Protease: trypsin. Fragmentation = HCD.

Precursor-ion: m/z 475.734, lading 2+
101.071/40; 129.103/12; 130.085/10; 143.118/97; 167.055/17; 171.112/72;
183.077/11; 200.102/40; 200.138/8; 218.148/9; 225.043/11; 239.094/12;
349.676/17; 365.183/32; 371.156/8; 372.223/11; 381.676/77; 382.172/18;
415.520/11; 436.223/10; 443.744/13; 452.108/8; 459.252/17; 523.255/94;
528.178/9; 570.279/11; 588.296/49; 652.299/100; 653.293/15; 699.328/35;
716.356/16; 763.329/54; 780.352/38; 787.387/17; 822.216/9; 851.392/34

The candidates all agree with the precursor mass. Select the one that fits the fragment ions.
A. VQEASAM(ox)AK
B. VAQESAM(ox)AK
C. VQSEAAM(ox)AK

B, which is VAQESAM(ox)AK. The b and y ion matches total 5 for A, 8 for B and 4 for C.

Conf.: confident, 99%
Peak labels: 101.071: imm(Q), 129.103: y1-H2O, 130.085: y1-NH3, 143.118: a2, 171.112: b2, 200.102: int. AQ, 200.138: y2-H2O, 218.148: y2, 365.183: y3, 372.223: y4-CH4SO, 381.676: y7-H2O 2+, 382.172: y7-NH3 2+, 436.223: y4, 459.252: y5-CH4SO, 523.255: y5, 588.296: y6-CH4SO, 652.299: y6, 716.356: y7-CH4SO, 763.329: y7-NH3, 780.352: y7, 787.387: y8-CH4SO, 851.392: y8